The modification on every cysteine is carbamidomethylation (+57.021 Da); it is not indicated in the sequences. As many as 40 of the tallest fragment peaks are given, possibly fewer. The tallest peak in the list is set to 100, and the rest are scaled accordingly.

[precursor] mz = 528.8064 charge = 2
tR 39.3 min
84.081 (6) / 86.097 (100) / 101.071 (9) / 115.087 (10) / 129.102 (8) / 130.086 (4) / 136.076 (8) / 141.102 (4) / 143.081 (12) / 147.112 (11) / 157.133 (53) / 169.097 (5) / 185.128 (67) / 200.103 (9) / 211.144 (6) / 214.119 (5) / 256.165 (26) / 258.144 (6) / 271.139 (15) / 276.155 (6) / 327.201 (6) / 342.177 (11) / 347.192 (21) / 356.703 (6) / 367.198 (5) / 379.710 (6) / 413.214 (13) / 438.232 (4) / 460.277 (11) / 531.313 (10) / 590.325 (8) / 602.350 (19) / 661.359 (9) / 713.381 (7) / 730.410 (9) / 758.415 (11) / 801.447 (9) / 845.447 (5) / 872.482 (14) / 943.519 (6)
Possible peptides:
* LAAAQAAIAEK	0.99
Calculated mass: 1055.5975 Da
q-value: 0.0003
Neutral mass: 1055.598 Da
Order not fixed by the main ion series: none
Fragment ions: 86.097: L/I immonium; 185.128: b2; 157.133: a2; 256.165: b3; 347.192: y3; 602.350: y6; 271.139: AAQ internal; 872.482: y9; 143.081: AA internal; 147.112: y1; 342.177: AAAQ internal; 460.277: y4; 531.313: y5; 115.087: AA-28 internal; 801.447: y8; 730.410: y7; 101.071: Q immonium; 200.103: AQ internal; 129.102: y1-18; 713.381: y7-17; 327.201: b4; 276.155: y2; 356.703: y7-18^2; 84.081: K-17 immonium; 943.519: y10; 258.144: y2-18; 214.119: AAA internal; 438.232: b5-17; 130.086: y1-17

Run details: Cleavage enzyme: trypsin. Acquisition was done on Q Exactive HF.